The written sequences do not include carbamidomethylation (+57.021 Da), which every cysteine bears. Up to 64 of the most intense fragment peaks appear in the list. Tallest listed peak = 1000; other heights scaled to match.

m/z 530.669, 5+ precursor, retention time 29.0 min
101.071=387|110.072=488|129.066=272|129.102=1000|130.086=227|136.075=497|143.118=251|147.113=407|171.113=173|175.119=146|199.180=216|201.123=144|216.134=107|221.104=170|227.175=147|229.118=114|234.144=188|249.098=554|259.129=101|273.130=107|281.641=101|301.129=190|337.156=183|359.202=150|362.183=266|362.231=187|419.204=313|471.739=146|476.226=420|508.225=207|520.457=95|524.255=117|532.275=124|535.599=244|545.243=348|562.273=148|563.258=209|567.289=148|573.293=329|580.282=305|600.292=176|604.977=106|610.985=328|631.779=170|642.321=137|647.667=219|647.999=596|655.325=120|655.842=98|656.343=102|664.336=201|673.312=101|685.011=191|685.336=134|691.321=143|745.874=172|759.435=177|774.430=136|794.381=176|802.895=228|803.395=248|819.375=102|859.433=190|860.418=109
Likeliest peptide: (pyro)-QHLGGSQQLLNYKQEGRDHDKSK
Probability: 99%
Alternatives: none
Modifications: cyclisation to pyroglutamate on the N-terminus
Backbone bonds with an ion: 15 of 22
From protein: Semenogelin-2 (SEMG2, Q02383)
Protein positions: 98-120
Organism: Homo sapiens
Observed mass: 2648.309 Da
Order not fixed by the main ion series: Q1-H2, Q14-E15, G16-K21
Matched peaks:
mz,ion
147.113,y1
234.144,y2
471.739,y8²⁺
600.292,y10²⁺
664.336,y11²⁺
745.874,y12²⁺
802.895,y13²⁺
535.599,y13³⁺
859.433,y14²⁺
573.293,y14³⁺
610.985,y15³⁺
249.098,b2
362.183,b3
419.204,b4
476.226,b5
563.258,b6
691.321,b7
819.375,b8
129.102,y1-H2O
130.086,y1-NH3
216.134,y2-H2O
655.325,y11-H2O²⁺
794.381,y13-NH3²⁺
545.243,b6-H2O
273.130,b6-H2O²⁺
673.312,b7-H2O
337.156,b7-H2O²⁺
221.104,a2
143.118,internal-LG-CO
171.113,internal-LG
199.180,internal-LL-CO
227.175,internal-LL
101.071,imm. Q
110.072,imm. H
136.075,imm. Y
803.395,y13²⁺ M+1

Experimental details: Species: Homo sapiens. Sample details: material: ejaculated spermatozoa. Proteolysis: trypsin. These are HCD spectra.